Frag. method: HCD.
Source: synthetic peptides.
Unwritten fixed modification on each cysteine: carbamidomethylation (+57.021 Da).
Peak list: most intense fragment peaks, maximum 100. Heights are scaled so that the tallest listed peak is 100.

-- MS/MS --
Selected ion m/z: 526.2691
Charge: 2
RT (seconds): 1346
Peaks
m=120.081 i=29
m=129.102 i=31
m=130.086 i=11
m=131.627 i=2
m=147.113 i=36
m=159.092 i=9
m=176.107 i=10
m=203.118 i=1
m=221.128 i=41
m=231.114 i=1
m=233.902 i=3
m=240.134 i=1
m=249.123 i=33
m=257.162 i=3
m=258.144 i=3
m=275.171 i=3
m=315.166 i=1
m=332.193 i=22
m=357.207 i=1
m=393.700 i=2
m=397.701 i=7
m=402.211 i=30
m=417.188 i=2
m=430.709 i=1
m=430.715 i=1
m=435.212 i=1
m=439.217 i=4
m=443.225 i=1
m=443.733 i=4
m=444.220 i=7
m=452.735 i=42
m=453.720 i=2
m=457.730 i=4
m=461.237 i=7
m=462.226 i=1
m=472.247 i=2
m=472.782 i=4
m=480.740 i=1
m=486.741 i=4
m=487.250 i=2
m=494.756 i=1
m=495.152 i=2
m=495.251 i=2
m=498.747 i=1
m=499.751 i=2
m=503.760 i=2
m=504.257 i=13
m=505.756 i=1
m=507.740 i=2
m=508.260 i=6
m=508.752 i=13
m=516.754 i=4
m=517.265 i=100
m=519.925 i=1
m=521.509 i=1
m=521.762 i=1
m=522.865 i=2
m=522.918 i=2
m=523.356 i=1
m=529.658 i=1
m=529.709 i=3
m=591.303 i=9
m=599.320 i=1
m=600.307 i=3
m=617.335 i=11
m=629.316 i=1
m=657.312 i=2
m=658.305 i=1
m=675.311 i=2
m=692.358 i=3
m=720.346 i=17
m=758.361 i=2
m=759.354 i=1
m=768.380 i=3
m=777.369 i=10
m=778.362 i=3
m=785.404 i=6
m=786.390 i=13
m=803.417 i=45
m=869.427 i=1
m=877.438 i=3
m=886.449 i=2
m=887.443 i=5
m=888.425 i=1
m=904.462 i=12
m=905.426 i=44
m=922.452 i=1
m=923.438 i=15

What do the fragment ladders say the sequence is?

Neutral precursor mass: 1050.524 Da, from m/z 526.2691 at charge 2+.

y ions, from the C-terminus, starting at water plus a proton (19.018):
y1 147.113: +128.095 = K
y2 275.171: +128.058 = Q
y3 332.193: +57.022 = G
y4 461.237: +129.044 = E
y5 617.335: +156.098 = R
y6 803.417: +186.082 = W
y7 904.462: +101.045 = T
From the last y ion to the whole peptide (MH+): 147.07 = F

b ions: N-terminus first, starting mass one proton (1.007):
b2 249.123: +248.116 = a gap (could be F + T, in either order)
b4 591.303: +342.180 = a gap (could be R + W, in either order)
b5 720.346: +129.043 = E
b6 777.369: +57.023 = G
b7 905.426: +128.057 = Q
Last b ion to whole peptide (MH+, less water): 128.09 = K

The match is FTWREGQK (calculated mass 1050.525 Da).

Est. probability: 0.99
Fragment annotation: 120.081 imm. F, 129.102 y1-H2O, 130.086 y1-NH3, 147.113 y1, 159.092 imm. W, 221.128 a2, 231.114 b2-H2O, 249.123 b2, 257.162 y2-H2O, 258.144 y2-NH3, 275.171 y2, 315.166 y3-NH3, 332.193 y3, 393.700 y6-NH3^2+, 402.211 y6^2+, 417.188 b3-H2O, 443.225 y4-H2O, 443.733 y7-H2O^2+, 452.735 y7^2+, 461.237 y4, 517.265 p-H2O^2+, 591.303 b4, 599.320 y5-H2O, 600.307 y5-NH3, 617.335 y5, 720.346 b5, 759.354 b6-H2O, 777.369 b6, 785.404 y6-H2O, 786.390 y6-NH3, 803.417 y6, 886.449 y7-H2O, 887.443 y7-NH3, 904.462 y7, 905.426 b7